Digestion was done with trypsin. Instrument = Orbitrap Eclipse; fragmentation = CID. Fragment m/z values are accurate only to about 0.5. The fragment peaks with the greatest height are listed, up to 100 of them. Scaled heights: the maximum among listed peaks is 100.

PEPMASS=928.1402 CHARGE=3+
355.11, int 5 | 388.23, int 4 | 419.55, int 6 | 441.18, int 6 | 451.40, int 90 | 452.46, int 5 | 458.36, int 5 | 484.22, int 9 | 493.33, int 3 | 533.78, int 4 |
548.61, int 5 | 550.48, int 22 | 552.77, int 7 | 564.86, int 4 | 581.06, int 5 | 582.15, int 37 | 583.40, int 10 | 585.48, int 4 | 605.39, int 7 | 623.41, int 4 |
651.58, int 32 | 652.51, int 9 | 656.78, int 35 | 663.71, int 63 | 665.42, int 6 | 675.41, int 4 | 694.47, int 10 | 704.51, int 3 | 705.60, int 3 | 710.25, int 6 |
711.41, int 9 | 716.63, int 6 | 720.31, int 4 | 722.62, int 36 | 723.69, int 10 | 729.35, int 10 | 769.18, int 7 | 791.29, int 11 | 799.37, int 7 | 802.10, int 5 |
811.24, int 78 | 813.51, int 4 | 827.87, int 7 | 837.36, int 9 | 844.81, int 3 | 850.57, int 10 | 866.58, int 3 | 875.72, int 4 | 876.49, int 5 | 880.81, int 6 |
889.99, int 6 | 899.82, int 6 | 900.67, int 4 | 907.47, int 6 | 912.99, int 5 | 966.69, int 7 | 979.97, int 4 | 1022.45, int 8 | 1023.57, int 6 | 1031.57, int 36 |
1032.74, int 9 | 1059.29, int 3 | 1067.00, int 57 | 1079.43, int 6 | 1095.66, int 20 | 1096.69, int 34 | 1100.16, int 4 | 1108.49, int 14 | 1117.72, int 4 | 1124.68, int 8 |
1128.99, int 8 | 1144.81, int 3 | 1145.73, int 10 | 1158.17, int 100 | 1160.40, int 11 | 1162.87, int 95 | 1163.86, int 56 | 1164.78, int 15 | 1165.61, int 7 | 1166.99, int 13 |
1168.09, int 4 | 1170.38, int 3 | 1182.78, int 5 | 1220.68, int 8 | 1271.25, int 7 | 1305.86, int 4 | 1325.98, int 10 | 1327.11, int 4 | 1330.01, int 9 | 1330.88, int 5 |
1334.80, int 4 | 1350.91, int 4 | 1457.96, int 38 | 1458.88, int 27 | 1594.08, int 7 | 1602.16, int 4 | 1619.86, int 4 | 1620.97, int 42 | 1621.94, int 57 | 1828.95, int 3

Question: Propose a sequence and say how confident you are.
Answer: [+304.2071]-GSSSVDEESFQYPSQQATVK[+304.2071]
How sure: 99%
Other candidates: n/a

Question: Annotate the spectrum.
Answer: [(451.40, "y(1) +K[+304.2071]"), (550.48, "y(2) +V"), (651.58, "y(3) +T"), (722.62, "y(4) +A"), (850.57, "y(5) +Q"), (1162.87, "y(8) +PSQ"), (582.15, "y(8)(2+)"), (1325.98, "y(9) +Y"), (663.71, "y(9)(2+)"), (844.81, "y(12)(2+) +SFQ"), (623.41, "b(4)"), (837.36, "b(6) +VD"), (966.69, "b(7) +E"), (484.22, "b(7)(2+)"), (1095.66, "b(8) +E"), (1182.78, "b(9) +S"), (665.42, "b(10)(2+) +F"), (1457.96, "b(11) +Q"), (729.35, "b(11)(2+)"), (1620.97, "b(12) +Y"), (811.24, "b(12)(2+)"), (1166.99, "b(19)(2+)"), (1144.81, "y(8)-18"), (1145.73, "y(8)-17"), (605.39, "b(4)-18"), (656.78, "b(10)-18(2+)"), (1108.49, "b(18)-18(2+)"), (694.47, "a(5)"), (452.46, "y(1) iso1"), (652.51, "y(3) iso1"), (723.69, "y(4) iso1"), (1163.86, "y(8) iso1"), (1327.11, "y(9) iso1"), (1458.88, "b(11) iso1")]

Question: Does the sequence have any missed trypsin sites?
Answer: None.